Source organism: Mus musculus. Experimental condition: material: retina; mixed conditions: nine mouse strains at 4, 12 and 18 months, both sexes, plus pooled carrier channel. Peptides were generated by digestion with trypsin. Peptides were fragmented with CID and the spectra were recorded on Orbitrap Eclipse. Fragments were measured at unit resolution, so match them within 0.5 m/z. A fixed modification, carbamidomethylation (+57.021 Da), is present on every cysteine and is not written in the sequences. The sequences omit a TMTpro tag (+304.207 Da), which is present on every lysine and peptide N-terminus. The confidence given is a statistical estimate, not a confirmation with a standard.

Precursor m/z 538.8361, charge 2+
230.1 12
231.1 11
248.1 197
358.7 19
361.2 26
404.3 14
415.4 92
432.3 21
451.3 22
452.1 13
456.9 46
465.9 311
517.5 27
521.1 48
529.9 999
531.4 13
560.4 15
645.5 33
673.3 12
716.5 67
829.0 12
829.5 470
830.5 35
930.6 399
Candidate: VIQALTQ (99%)
Modifications: only the fixed ones | Chemical formula: C42[13C]7H86N10[15N]2O14 | Error: +1.3 ppm | Intensity explained: 82% | Backbone bonds with an ion: 6 of 6 | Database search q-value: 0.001 | Organism: Mus musculus | Residues the ladder does not order: none
Identified fragments:
- y2, 248.1
- y3, 361.2
- b1, 404.3
- y4-NH3, 415.4
- y4, 432.3
- b2, 517.5
- prec-H2O^2+, 529.9
- b3, 645.5
- b4, 716.5
- b5, 829.5
- b5 M+1, 830.5
- b6, 930.6